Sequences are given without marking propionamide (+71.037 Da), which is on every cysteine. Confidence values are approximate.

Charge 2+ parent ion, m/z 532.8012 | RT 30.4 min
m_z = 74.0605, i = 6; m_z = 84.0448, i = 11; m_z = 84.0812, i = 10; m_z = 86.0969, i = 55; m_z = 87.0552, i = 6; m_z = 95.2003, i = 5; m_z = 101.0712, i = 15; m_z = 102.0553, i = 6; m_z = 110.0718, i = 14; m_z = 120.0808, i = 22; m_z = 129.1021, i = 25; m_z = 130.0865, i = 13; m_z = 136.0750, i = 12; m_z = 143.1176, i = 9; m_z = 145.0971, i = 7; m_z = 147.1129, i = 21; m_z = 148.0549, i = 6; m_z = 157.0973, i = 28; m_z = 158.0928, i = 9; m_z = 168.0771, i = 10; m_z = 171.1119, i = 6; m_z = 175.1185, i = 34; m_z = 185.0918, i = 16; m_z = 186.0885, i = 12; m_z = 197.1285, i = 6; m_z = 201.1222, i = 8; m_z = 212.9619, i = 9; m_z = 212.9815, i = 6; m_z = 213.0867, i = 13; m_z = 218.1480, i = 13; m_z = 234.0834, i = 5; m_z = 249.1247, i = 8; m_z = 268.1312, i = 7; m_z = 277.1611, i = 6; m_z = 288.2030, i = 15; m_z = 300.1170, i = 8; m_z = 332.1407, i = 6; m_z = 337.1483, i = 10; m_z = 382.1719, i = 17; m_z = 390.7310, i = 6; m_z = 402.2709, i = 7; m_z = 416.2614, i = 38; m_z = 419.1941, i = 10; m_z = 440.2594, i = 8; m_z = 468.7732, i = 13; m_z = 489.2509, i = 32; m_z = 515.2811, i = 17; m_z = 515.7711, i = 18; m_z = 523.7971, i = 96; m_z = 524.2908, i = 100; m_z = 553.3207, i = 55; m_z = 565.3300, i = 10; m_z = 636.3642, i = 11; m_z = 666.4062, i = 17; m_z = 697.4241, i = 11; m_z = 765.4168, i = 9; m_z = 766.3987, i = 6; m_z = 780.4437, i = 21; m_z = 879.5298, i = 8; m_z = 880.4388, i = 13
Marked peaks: y(1) +R (175.1185); y(2) +I (288.2030); y(3) +Q (416.2614); y(4) +H (553.3207); y(4) 2+ (277.1611); y(5) +L (666.4062); y(6) +N (780.4437); y(6) 2+ (390.7310); y(7) +V (879.5298); y(7) 2+ (440.2594); y(8) 2+ +G (468.7732); b(2) +QG (186.0885); b(2)-H2O (168.0771); b(3)-NH3 (268.1312); b(4)-NH3 (382.1719); a(1) (101.0712); a(2) (158.0928); prec-H2O 2+ (523.7971); prec-NH3 2+ (524.2908); GV-CO internal (129.1021); GV internal (157.0973); imm. Q-NH3 (84.0448); imm. L/I (86.0969); imm. N (87.0552); imm. H (110.0718)
Rank 1: QGVNLHQIR, 99%
Calculated monoisotopic mass: 1063.5887 Da | Cleavages seen: 8 of 8 | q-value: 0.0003 | Source protein: FGGY carbohydrate kinase domain-containing protein (FGGY, A0AAA9TQQ4) | Position in protein: 70-78 | Taxon: Bos taurus | Neutral mass: 1063.588 Da

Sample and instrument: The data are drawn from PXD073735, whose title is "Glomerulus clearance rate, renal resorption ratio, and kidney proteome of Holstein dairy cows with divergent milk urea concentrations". This sample is of Bos taurus origin. The sample: strain: German Holstein; material: kidney cortex and medulla; medium: total mixed ration, 15% crude protein. The proteins had been digested by trypsin. MS used: Q Exactive HF.